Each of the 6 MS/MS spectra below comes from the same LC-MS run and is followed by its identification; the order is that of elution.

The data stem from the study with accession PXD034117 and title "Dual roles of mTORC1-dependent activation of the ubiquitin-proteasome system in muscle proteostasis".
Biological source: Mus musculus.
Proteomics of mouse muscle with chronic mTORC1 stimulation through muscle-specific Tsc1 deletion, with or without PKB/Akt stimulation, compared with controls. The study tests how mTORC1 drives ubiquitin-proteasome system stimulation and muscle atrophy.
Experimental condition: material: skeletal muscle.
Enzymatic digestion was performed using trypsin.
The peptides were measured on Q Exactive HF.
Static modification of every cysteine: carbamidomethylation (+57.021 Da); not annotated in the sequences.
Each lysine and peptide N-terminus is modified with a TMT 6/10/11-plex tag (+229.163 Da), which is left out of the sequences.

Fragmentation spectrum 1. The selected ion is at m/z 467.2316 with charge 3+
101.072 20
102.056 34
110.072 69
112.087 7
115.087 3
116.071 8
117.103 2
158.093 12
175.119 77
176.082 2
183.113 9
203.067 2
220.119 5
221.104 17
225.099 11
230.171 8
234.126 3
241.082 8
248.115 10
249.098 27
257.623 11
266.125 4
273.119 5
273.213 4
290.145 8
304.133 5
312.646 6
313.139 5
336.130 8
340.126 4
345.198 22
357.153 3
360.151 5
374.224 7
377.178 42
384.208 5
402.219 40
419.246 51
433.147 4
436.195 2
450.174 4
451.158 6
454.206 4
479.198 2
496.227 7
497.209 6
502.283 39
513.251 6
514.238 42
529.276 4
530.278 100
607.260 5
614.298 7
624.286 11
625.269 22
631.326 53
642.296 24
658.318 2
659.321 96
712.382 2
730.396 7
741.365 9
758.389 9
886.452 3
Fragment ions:
101.072  immonium Q
102.056  immonium E
110.072  immonium H
112.087  immonium R-17
158.093  y1-17
175.119  y1
203.067  internal SD
225.099  internal HS
230.171  cleaved tag
257.623  y4^2
266.125  internal QH
273.119  y2-17
290.145  y2
312.646  y5-18^2
313.139  y5-17^2
340.126  internal HSD
345.198  b1
360.151  y3-17
374.224  a2
377.178  y3
384.208  b2-18
402.219  b2
496.227  y4-18
497.209  y4-17
502.283  a3
513.251  b3-17
514.238  y4
530.278  b3
624.286  y5-18
625.269  y5-17
631.326  a4
642.296  y5
659.321  b4
730.396  a5
741.365  y6
758.389  b5
886.452  b6
Top candidate: DGQEVQHSDR
P(correct): 99%
Modified residues: only the fixed ones
Chemical formula: C53[13C]4H91N18[15N]O22
Calculated mass: 1398.6691 Da
Source protein: Titin (Ttn, A2ASS6)
Order taken from the database: none

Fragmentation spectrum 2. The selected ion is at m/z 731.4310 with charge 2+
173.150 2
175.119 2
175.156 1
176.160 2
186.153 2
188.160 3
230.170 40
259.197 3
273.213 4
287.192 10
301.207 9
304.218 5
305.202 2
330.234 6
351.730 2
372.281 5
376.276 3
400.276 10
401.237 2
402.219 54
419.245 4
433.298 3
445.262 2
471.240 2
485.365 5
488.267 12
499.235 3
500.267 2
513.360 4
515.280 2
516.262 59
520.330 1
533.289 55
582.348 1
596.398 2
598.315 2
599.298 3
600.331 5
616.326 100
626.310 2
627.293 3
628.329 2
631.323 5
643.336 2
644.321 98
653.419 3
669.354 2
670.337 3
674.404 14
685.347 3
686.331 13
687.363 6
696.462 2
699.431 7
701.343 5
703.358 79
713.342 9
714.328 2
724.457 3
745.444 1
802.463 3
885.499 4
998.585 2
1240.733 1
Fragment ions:
230.170  cleaved tag
273.213  a1
301.207  b1
372.281  a2
376.276  y1
400.276  b2
433.298  y2
485.365  a3
513.360  b3
520.330  y3
596.398  b4-64
653.419  b5-64
674.404  y5
699.431  prec-64^2
724.457  b6-64
745.444  y6
802.463  y7
885.499  b7
998.585  y9-64
Top candidate: AVIM[+15.9949]GAPGSGK
P(correct): 90%
Modified residues: oxidation on M4
Chemical formula: C58[13C]8H114N14[15N]2O18S
Calculated mass: 1460.8427 Da
Source protein: GTP:AMP phosphotransferase AK3, mitochondrial (Ak3, Q9WTP7)
Order taken from the database: none

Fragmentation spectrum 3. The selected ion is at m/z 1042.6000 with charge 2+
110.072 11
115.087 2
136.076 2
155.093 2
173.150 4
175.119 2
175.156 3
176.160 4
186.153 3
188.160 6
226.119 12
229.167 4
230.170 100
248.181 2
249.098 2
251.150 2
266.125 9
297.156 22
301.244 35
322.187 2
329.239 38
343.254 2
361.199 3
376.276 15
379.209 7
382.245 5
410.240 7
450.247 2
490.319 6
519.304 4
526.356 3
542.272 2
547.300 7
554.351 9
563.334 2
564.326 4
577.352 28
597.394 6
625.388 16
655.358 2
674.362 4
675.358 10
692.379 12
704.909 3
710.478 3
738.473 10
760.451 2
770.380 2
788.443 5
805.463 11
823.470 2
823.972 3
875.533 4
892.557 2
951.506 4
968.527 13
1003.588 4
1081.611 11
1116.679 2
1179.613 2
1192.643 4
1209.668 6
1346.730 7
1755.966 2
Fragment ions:
110.072  immonium H
136.076  immonium Y
226.119  internal PQ
230.170  cleaved tag
251.150  internal IH
266.125  internal HQ
297.156  internal PQA
301.244  a1
322.187  internal AIH
329.239  b1
376.276  y1
379.209  internal IHQ
410.240  internal PQAI
450.247  internal QAIH
490.319  y2
526.356  a3
542.272  internal HQLY
547.300  internal PQAIH
554.351  b3
577.352  y3
597.394  a4
625.388  b4
674.362  y4-18
675.358  y4-17
692.379  y4
710.478  a5
738.473  b5
788.443  y5-17
805.463  y5
875.533  b6
951.506  y6-17
968.527  y6
1003.588  b7
1081.611  y7
1116.679  b8
1192.643  y8-17
1209.668  y8
1346.730  y9
1755.966  y13
Top candidate: VPQAIHQLYLDSNK
P(correct): 99%
Modified residues: only the fixed ones
Chemical formula: C89[13C]8H156N22[15N]2O26
Calculated mass: 2083.1832 Da
Source protein: Prolargin (Prelp, Q9JK53)
Order taken from the database: P2-Q3

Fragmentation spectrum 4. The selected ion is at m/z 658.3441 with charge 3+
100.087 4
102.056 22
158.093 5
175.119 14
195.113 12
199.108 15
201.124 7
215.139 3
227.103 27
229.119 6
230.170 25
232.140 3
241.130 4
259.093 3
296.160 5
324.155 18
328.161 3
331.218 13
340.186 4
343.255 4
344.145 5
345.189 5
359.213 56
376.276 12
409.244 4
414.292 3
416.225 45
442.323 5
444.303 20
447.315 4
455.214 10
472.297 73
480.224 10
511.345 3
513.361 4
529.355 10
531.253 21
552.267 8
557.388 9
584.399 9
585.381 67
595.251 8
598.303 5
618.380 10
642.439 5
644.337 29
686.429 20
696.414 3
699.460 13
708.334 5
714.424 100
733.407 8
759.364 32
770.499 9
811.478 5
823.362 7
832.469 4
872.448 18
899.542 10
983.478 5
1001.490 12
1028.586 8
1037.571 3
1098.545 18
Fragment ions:
102.056  immonium E
158.093  y1-17
175.119  y1
195.113  internal PP
199.108  internal EP-28
201.124  internal ID-28
227.103  internal EP
229.119  internal ID
230.170  cleaved tag
324.155  internal EPP
331.218  a1
340.186  internal LEP
344.145  internal DLD
345.189  y3-64
359.213  b1
416.225  y4-64
444.303  a2
455.214  internal PEID
472.297  b2
480.224  y4
531.253  y5-64
552.267  internal PPEID
557.388  a3
585.381  b3
595.251  y5
644.337  y6-64
686.429  a4
696.414  b4-18
708.334  y6
714.424  b4
759.364  y7-64
811.478  b5
823.362  y7
872.448  y8-64
1001.490  y9-64
1037.571  b7
1098.545  y10-64
Top candidate: EILEPPEIDLDASM[+15.9949]R
P(correct): 99%
Modified residues: oxidation on M14
Chemical formula: C82[13C]4H142N19[15N]O30S
Calculated mass: 1972.0026 Da
Source protein: Titin (Ttn, A2ASS6)
Order taken from the database: P6-E7, A12-M14
Probable co-eluting peptide: LVSIGAEEIVDGNAK (3+), giving y1 376.276, b2 442.323, y2 447.315, b3 529.355, y4 618.380, b4 642.439, b5 699.460, y5 733.407, b6 770.499, y6 832.469, b7 899.542, b8 1028.586

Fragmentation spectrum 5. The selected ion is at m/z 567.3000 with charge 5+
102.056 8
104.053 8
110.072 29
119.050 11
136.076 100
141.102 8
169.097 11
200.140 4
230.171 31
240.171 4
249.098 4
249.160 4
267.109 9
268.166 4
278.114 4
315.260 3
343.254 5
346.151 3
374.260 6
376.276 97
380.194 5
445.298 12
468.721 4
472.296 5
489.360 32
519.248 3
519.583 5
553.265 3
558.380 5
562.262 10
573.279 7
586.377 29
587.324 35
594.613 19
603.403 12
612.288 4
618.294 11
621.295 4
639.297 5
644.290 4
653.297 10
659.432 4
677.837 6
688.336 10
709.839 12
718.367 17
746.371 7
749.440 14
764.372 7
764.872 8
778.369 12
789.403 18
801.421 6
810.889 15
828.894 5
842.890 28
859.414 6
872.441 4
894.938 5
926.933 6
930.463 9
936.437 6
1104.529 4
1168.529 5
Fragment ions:
102.056  immonium E
104.053  immonium M
110.072  immonium H
136.076  immonium Y
230.171  cleaved tag
249.098  internal HE-18
267.109  internal HE
278.114  internal YN
315.260  a1
343.254  b1
376.276  y1
380.194  internal LHE
472.296  b2
489.360  y2
519.248  b11^3
519.583  b11^3 M+1
562.262  b12^3
586.377  y3-17
587.324  b3
603.403  y3
644.290  b9-18^2
653.297  b9^2
709.839  b10^2
718.367  b4
749.440  y4-17
778.369  b11^2
789.403  b5
842.890  b12^2
872.441  b6-64
936.437  b6
1104.529  b8-64
1168.529  b8
Top candidate: IEDMAM[+15.9949]MTHLHEP[+15.9949]GVLYNLK
P(correct): 98%
Modified residues: oxidation on M6 and oxidation on P13
Chemical formula: C119[13C]8H204N28[15N]2O36S3
Calculated mass: 2831.4426 Da
Source protein: Myosin-8 (Myh8, P13542)
Order taken from the database: M7-T8, P13-Y17

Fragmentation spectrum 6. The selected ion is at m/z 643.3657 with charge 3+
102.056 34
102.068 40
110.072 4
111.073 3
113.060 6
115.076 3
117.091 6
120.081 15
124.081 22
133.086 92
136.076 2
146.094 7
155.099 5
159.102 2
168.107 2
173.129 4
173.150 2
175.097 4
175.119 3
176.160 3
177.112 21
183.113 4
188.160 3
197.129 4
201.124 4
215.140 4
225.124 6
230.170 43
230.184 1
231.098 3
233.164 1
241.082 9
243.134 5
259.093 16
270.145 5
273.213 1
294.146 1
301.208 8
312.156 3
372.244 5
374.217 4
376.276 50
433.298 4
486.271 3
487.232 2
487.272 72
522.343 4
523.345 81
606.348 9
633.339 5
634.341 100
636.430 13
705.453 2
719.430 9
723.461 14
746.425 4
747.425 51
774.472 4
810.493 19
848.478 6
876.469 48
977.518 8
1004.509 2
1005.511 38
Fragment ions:
102.056  immonium E
120.081  immonium F
173.129  internal LS-28
183.113  internal LS-18
201.124  internal LS
215.140  internal IE-28
225.124  internal IE-18
230.170  cleaved tag
231.098  internal EE-28
241.082  internal EE-18
243.134  internal IE
259.093  internal EE
273.213  a1
301.208  b1
372.244  b2
376.276  y1
487.272  b3
523.345  y2
606.348  a4
634.341  b4
636.430  y3
705.453  y4-18
719.430  a5
723.461  y4
747.425  b5
810.493  y5
848.478  a6
876.469  b6
977.518  a7
1005.511  b7
Top candidate: AADFIEELSSLFK
P(correct): 99%
Modified residues: only the fixed ones
Chemical formula: C84[13C]8H144N16[15N]2O26
Calculated mass: 1927.0708 Da
Source protein: Myopalladin (Mypn, Q5DTJ9)
Order taken from the database: none